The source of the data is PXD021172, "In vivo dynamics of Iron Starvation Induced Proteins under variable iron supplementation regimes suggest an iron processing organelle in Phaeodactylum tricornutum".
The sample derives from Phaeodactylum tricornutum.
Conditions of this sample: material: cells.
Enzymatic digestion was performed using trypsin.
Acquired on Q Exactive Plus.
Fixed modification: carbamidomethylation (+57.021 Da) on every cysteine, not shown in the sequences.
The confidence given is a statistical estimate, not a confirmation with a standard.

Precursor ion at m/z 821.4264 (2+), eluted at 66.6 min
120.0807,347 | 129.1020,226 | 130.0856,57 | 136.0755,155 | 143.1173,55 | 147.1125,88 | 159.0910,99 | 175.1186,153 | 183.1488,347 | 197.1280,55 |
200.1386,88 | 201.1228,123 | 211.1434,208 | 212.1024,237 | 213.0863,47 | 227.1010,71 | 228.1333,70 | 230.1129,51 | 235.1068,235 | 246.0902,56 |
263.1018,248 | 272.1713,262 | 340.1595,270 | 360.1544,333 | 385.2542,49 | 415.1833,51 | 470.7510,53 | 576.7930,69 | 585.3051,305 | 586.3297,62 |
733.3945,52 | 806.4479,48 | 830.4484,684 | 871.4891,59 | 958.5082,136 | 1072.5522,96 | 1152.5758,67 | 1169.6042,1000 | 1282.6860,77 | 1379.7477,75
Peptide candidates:
1. DFPLPNQPFSNLPR: 99%
Theoretical neutral mass: 1640.8311 Da; Error: +4.4 ppm; Share of listed intensity explained: 82%; Bonds covered: 11 of 13; Residues the ladder does not order: D1-F2, S10-N11
Ion assignments:
175.12  y(1)
272.17  y(2)
385.25  y(3)
586.33  y(5)
733.39  y(6)
830.45  y(7)
958.51  y(8)
1072.55  y(9)
1169.60  y(10)
585.31  y(10)^2
1282.69  y(11)
1379.75  y(12)
263.10  b(2)
360.15  b(3)
470.75  y(8)-H2O^2
1152.58  y(10)-NH3
576.79  y(10)-NH3^2
235.11  a(2)
183.15  int(PL-CO)
200.14  int(NL-CO)
211.14  int(PL)
212.10  int(PN)
228.13  int(NL)
340.16  int(PNQ)
120.08  imm F